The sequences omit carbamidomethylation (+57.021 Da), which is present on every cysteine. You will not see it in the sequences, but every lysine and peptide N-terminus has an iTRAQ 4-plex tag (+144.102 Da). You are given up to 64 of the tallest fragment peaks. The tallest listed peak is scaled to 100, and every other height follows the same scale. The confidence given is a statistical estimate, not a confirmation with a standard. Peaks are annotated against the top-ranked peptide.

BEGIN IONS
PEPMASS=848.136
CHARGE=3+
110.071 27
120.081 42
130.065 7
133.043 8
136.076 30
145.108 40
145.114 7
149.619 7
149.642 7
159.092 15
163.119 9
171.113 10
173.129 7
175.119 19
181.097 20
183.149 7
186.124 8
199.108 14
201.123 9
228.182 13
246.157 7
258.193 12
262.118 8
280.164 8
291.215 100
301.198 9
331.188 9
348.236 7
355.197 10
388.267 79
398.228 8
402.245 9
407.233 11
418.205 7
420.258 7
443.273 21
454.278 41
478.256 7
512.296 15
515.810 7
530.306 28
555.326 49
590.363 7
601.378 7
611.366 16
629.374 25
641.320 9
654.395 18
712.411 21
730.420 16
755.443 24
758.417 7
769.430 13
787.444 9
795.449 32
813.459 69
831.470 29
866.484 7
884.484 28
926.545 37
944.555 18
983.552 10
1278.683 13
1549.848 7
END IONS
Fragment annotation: y1 +K (291.215), y2 +Y (454.278), y3 +T (555.326), y4 +V (654.395), y5 +T (755.443), y6 +E (884.484), y7 +V (983.552), b1 +L (258.193), b3 +GQ (443.273), b4 +S (530.306), b5 +V (629.374), b6 +T (730.420), b7 +T (831.470), b8 +I (944.555), b4-H2O (512.296), b5-H2O (611.366), b6-H2O (712.411), b7-H2O (813.459), b8-H2O (926.545), a5 (601.378), int. PT-CO (171.113), int. VT-CO (173.129), int. PT-H2O (181.097), int. PT (199.108), int. VT (201.123), int. FN (262.118), int. PTVG (355.197), imm(F) (120.081), imm(Y) (136.076), whole tag (145.108)
Best hit: LGQSVTTIPTVGFNVETVTYK - 99%
Chemical formula: C110[13C]6H188N26[15N]2O35
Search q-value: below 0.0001
Protein match: ADP-ribosylation factor 6 (Arf6, P62331)
Position in protein: 35-55
Protein's organism: Mus musculus
Precursor neutral mass: 2541.386 Da
Order taken from the database: G2-Q3, P9-N14

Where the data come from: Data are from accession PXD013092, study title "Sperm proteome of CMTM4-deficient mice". Source species: Mus musculus. The sample: material: sperm; itraq mix: Cmtm4 knockout and wild type. The digest was prepared with trypsin. Acquisition was done on Q Exactive.